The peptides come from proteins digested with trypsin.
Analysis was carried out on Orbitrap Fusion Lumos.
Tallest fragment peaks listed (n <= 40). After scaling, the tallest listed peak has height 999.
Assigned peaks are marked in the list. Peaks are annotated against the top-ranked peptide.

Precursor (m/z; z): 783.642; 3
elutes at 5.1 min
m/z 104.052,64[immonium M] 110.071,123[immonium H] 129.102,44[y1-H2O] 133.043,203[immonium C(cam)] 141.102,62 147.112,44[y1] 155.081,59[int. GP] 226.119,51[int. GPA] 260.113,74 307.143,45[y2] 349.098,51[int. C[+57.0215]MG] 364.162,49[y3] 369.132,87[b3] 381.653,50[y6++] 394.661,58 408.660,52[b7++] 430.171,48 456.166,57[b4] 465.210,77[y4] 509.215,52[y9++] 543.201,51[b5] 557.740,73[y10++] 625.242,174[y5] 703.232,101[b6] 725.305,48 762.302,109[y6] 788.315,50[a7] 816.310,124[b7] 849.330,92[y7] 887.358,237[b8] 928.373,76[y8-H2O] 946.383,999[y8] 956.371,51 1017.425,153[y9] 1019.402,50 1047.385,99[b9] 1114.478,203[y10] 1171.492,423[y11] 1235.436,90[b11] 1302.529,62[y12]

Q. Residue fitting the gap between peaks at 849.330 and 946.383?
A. The residue mass of proline (P) is 97.053, which matches the gap of 97.053.

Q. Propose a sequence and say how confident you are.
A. AC[+57.0215]HSSC[+57.0215]LAC[+57.0215]MGPAPSHC[+57.0215]TGC[+57.0215]K
Confidence: 0.99
Alternative assignments: none found